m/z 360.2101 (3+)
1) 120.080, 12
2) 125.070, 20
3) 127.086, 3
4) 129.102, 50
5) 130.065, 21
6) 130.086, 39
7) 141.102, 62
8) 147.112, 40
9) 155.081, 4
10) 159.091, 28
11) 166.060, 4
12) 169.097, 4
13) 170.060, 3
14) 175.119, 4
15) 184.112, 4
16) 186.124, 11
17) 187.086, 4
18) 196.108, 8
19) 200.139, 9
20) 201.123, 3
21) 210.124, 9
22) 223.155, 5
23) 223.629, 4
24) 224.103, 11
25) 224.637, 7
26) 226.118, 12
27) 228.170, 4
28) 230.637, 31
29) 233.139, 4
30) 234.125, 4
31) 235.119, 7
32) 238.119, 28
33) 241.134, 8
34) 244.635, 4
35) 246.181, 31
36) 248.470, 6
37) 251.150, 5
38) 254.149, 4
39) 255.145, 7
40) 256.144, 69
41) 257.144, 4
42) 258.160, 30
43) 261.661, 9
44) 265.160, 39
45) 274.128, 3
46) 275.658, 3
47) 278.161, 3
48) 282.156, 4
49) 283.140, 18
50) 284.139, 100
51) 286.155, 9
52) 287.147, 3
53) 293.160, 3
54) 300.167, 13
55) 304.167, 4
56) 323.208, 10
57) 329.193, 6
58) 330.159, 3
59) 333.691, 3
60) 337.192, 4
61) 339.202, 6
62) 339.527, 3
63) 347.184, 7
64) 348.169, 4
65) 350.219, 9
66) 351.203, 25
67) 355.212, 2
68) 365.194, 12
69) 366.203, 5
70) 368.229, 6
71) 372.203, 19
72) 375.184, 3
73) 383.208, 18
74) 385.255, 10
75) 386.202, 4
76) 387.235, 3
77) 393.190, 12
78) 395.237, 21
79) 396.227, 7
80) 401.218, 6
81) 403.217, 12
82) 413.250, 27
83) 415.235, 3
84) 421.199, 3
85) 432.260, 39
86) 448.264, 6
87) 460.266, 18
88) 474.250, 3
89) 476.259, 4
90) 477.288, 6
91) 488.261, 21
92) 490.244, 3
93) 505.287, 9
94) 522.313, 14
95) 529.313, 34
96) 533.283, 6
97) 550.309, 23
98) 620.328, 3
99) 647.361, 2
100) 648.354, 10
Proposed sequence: K(cam)NIHPWVK [about even]; (cam)-KNIHPWVK [less likely]
These differ only in where the modification sits.
Fragment assignments for the first candidate:
129.102 → y1-H2O
130.086 → y1-NH3
147.112 → y1
159.091 → immonium W
228.170 → y2-H2O
246.181 → y2
265.160 → y4++
275.658 → b4++
282.156 → b2-H2O
283.140 → b2-NH3
300.167 → b2
333.691 → y5++
365.194 → internal NIH
383.208 → internal PWV
385.255 → a3
395.237 → b3-H2O
396.227 → b3-NH3
413.250 → b3
415.235 → y3-NH3
421.199 → internal HPW
432.260 → y3
522.313 → a4
529.313 → y4
533.283 → b4-NH3
550.309 → b4
647.361 → b5

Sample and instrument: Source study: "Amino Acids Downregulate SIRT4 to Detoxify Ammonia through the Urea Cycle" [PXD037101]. The sample comes from Mus musculus. The study asks how amino acids regulate ammonia removal and shows that SIRT4 removes lysine carbamylation from ornithine transcarbamylase (OTC K307) to inactivate it. These two runs are carbamyl-lysine-enriched peptide analyses of mouse liver, used to screen for carbamylated proteins. Experimental condition: material: liver; extract: carbamyl-lysine peptide immunoenrichment. Digest: trypsin. Tandem mass spectra were obtained on Orbitrap Fusion Lumos by means of HCD fragmentation.